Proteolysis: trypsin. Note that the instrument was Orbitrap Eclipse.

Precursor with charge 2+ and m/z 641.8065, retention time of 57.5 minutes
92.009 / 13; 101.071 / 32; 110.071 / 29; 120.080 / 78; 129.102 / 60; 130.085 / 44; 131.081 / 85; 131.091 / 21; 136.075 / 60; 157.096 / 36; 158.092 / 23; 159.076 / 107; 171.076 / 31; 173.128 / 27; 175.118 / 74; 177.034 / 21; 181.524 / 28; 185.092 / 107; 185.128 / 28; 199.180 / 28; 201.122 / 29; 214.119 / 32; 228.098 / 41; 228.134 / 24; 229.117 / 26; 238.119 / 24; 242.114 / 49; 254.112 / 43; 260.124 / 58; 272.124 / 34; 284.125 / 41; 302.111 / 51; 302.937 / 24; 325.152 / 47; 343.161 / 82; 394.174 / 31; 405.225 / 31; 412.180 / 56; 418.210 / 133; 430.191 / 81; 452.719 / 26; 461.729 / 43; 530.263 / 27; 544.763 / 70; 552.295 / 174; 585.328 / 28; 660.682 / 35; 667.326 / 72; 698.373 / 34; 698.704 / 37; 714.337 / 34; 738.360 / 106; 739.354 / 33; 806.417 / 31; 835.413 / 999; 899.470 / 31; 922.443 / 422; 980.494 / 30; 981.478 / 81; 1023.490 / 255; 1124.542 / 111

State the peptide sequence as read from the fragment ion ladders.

Precursor m/z 641.8065 at 2+ works out to 1281.598 Da neutral mass.

Beginning at water plus a proton (19.018), read the y ions from the C-terminus:
y1 175.118: +156.100 = R
y3 405.225: +230.107 = possibly E + T, or M + V (order not shown)
y4 552.295: +147.070 = F
y5 667.326: +115.031 = D
y6 738.360: +71.034 = A
y7 835.413: +97.053 = P
y8 922.443: +87.030 = S
y9 1023.490: +101.047 = T
y10 1124.542: +101.052 = T
MH+ exceeds the last y ion by 158.06, corresponding to possibly A + S, or G + T (order not shown)

The b ladder begins at 1.007 (a proton) and is read from the N-terminus:
b2 159.076: +158.069 = possibly A + S, or G + T (order not shown)
b3 260.124: +101.048 = T

Sequence with mass gaps: [158.069 Da]TTSPADF[230.107 Da]R.

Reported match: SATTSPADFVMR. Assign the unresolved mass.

158.069 = SA (calculated 158.069)
230.107 = VM (calculated 230.109)
Calculated mass 1281.602 Da; observed 1281.598 Da.

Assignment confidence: 0.99
Assigned peaks:
mz,ion
175.118,y1
405.225,y3
552.295,y4
667.326,y5
738.360,y6
835.413,y7
418.210,y7 2+
922.443,y8
461.729,y8 2+
1023.490,y9
1124.542,y10
159.076,b2
260.124,b3
158.092,y1-NH3
452.719,y8-H2O 2+
242.114,b3-H2O
343.161,b4-H2O
430.191,b5-H2O
131.081,a2
157.096,internal SP-CO
185.092,internal SP
284.125,internal PAD
530.263,internal PADFV
120.080,F immonium